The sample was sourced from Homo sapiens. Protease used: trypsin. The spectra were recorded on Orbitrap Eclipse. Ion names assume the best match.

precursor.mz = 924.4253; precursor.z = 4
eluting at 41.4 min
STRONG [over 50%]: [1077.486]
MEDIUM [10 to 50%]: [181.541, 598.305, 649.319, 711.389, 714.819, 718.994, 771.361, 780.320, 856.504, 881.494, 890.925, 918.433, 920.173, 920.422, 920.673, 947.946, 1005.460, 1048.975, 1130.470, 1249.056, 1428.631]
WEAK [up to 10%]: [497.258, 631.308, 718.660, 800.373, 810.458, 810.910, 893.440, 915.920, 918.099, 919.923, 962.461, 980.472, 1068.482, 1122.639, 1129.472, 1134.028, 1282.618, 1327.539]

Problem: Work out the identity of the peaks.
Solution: 497.258 y4 | 598.305 y5 | 711.389 y6 | 810.458 y7 | 881.494 y8 | 1122.639 y10 | 810.910 y14++ | 890.925 y15++ | 947.946 y16++ | 1005.460 y17++ | 1048.975 y18++ | 1077.486 y19++ | 718.660 y19+++ | 1134.028 y20++ | 1249.056 y22++ | 649.319 b5 | 893.440 b7 | 980.472 b8 | 1428.631 b12 | 714.819 b12++ | 771.361 b13++ | 1068.482 y19-H2O++ | 631.308 b5-H2O | 962.461 b8-H2O | 919.923 precursor-H2O++++ | 920.173 precursor-NH3++++ | 718.994 y19+++ M+1 | 920.422 precursor-NH3++++ M+1 | 920.673 precursor-NH3++++ M+2

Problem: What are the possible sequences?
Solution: EVKYEPFSFADDIGSN[Deamidated]NC[Carbamidomethyl]GYYDLQAVLTHQGR
Posterior probability: 85%
Also possible: EVKYEPFSFADDIGSNN[Deamidated]C[Carbamidomethyl]GYYDLQAVLTHQGR (15%)
Positional isomers that this scan does not fully resolve.

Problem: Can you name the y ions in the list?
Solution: y4, y5, y6, y7, y8, y10, y14, y15, y16, y17, y18, y19, y20 and y22.

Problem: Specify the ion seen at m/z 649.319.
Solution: The ion observed at m/z 649.319 is b5. It represents the first 5 residues (EVKYE), charge 1+.

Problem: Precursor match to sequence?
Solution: With a calculated m/z of 924.4243, the error comes to +1.1 ppm.